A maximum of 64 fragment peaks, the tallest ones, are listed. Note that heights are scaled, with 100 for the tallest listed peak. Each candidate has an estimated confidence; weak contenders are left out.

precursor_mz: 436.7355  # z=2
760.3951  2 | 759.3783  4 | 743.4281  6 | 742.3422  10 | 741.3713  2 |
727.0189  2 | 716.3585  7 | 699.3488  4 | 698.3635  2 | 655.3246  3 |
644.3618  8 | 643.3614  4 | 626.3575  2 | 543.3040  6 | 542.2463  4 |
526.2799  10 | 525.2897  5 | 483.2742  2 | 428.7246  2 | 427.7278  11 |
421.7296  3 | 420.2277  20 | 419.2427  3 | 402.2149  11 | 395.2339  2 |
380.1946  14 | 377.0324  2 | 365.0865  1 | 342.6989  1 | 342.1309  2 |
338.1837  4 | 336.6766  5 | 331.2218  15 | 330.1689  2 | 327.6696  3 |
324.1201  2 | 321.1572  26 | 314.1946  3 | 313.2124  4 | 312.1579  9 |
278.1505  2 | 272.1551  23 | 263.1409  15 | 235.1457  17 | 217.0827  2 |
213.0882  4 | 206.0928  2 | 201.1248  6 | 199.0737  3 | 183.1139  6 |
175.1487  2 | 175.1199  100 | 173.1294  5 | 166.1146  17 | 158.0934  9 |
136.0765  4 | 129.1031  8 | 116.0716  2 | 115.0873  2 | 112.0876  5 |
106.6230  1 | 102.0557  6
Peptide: LSEPDRR (prob. 0.98)
PTMs: none
Molecular formula: C35H61N13O13
Monoisotopic mass: 871.4512 Da
Mass error: +6.0 ppm
Bond coverage: 5 of 6
Protein match: AsnC protein (DEACI_1966, A0A8S0WGX5)
Protein positions: 2-8
Taxon: Acididesulfobacillus acetoxydans
Neutral mass: 871.456 Da
Order not shown by the fragments: P4-D5
Assignments:
175.1199 y1 +R
331.2218 y2 +R
543.3040 y4 +PD
272.1551 y4(2+)
336.6766 y5(2+) +E
759.3783 y6 +S
380.1946 y6(2+)
201.1248 b2 +LS
330.1689 b3 +E
542.2463 b5 +PD
158.0934 y1-17
313.2124 y2-18
314.1946 y2-17
525.2897 y4-18
526.2799 y4-17
655.3246 y5-17
327.6696 y5-18(2+)
741.3713 y6-18
183.1139 b2-18
312.1579 b3-18
173.1294 a2
427.7278 precursor-18(2+)
199.0737 int(SE-18)
213.0882 int(PD)
217.0827 int(SE)
324.1201 int(EPD-18)
342.1309 int(EPD)
102.0557 immonium E
112.0876 immonium R-17

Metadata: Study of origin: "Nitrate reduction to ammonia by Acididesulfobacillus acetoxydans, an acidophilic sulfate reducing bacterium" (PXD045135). Sample organism: Acididesulfobacillus acetoxydans. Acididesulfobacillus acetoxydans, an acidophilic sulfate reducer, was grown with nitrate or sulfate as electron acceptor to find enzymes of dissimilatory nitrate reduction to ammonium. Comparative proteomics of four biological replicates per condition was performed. Sample details: strain: DSM 29876; material: cells; medium: anoxic basal medium with glycerol and yeast extract; time: mid-exponential phase; treatment: sulfate as electron acceptor (20 mM sulfate). Protein cleavage by trypsin. MS instrument: Orbitrap Exploris 480 | fragmentation: HCD.